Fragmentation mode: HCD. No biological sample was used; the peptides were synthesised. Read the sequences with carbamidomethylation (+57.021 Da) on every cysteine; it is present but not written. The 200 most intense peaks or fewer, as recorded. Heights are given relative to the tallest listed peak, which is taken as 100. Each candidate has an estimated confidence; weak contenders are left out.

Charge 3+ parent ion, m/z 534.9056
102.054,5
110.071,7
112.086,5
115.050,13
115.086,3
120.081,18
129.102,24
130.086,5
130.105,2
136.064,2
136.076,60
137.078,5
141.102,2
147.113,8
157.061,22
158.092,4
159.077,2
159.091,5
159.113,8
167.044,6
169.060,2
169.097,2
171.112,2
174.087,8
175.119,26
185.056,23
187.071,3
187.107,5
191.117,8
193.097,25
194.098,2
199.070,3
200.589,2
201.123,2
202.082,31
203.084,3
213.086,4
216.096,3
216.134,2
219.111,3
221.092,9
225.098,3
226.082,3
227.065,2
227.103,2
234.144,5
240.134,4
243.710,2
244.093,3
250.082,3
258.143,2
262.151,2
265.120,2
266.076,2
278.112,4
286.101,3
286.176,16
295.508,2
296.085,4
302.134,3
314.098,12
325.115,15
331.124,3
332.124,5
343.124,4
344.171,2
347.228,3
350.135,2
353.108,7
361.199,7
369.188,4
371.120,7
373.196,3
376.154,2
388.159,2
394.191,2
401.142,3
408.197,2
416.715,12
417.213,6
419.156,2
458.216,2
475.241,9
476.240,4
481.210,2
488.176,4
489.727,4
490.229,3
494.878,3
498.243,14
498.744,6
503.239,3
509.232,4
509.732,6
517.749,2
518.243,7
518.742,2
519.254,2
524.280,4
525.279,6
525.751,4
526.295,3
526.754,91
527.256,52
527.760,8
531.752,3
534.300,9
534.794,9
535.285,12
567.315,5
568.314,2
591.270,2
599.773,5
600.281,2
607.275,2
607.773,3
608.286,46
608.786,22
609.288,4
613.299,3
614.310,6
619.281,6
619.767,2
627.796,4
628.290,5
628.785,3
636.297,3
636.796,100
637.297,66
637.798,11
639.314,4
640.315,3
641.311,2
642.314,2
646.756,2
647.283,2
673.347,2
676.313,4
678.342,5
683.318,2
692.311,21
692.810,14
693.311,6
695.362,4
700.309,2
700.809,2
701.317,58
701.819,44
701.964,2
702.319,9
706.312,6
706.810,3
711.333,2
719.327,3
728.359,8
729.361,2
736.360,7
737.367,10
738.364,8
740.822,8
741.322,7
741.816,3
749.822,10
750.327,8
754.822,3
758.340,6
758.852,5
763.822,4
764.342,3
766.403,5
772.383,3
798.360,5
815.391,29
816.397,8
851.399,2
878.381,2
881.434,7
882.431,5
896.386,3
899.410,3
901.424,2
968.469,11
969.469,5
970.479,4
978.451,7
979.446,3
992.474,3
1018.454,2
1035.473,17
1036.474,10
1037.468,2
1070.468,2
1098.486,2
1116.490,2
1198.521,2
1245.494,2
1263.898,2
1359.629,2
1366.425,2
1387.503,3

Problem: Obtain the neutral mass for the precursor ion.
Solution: Multiplying (m/z − 1.00728) by 3 gives a neutral mass of 1601.695 Da.

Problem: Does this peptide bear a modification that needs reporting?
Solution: Nope.

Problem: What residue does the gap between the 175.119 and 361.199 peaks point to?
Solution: Gap of 186.080 observed, consistent with residue mass 186.079 for tryptophan (W).

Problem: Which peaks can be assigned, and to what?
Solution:
| m/z | ion |
|---|---|
| 102.05 | imm(E) |
| 112.09 | imm(R-NH3) |
| 136.08 | imm(Y) |
| 137.08 | imm(Y) isotope |
| 158.09 | y1-NH3+ |
| 159.08 | EG-CO internal |
| 159.09 | imm(W) |
| 169.06 | EG-H2O internal |
| 174.09 | a2+ |
| 175.12 | y1+ |
| 185.06 | b2-NH3+ |
| 187.07 | EG internal |
| 193.10 | GY-CO internal |
| 194.10 | GY-CO internal isotope |
| 202.08 | b2+ |
| 203.08 | b2+ isotope |
| 216.10 | NE-CO internal |
| 221.09 | GY internal |
| 226.08 | NE-H2O internal |
| 244.09 | NE internal |
| 278.11 | GYG internal |
| 314.10 | b3-NH3+ |
| 331.12 | b3+ |
| 332.12 | EGY-H2O internal |
| 344.17 | y2-NH3+ |
| 350.14 | EGY internal |
| 361.20 | y2+ |
| 371.12 | b4-NH3+ |
| 373.20 | y5++ |
| 408.20 | y6-NH3++ |
| 416.72 | y6++ |
| 417.21 | y6++ isotope |
| 458.22 | y3-NH3+ |
| 475.24 | y3+ |
| 476.24 | y3+ isotope |
| 489.73 | y7-NH3++ |
| 490.23 | y7-NH3++ isotope |
| 498.24 | y7++ |
| 498.74 | y7++ isotope |
| 517.75 | y8-H2O++ |
| 518.24 | y8-NH3++ |
| 518.74 | y8-NH3++ isotope |
| 526.75 | y8++ |
| 527.26 | y8++ isotope |
| 527.76 | y8++ 2nd isotope |
| 599.77 | y9-NH3++ |
| 608.29 | y9++ |
| 608.79 | y9++ isotope |
| 609.29 | y9++ 2nd isotope |
| 614.31 | y4-NH3+ |
| 627.80 | y10-H2O++ |
| 636.80 | y10++ |
| 637.30 | y10++ isotope |
| 637.80 | y10++ 2nd isotope |
| 692.31 | y11-H2O++ |
| 692.81 | y11-H2O++ isotope |
| 693.31 | y11-H2O++ 2nd isotope |
| 701.32 | y11++ |
| 701.82 | y11++ isotope |
| 702.32 | y11++ 2nd isotope |
| 728.36 | y5-NH3+ |
| 729.36 | y5-NH3+ isotope |
| 749.82 | y12-NH3++ |
| 750.33 | y12-NH3++ isotope |
| 758.34 | y12++ |
| 815.39 | y6-NH3+ |
| 816.40 | y6-NH3+ isotope |
| 978.45 | y7-NH3+ |
| 979.45 | y7-NH3+ isotope |
| 1035.47 | y8-NH3+ |
| 1036.47 | y8-NH3+ isotope |

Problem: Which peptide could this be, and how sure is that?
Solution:
1. SNEGYGYSNRNWR (prob. 99%)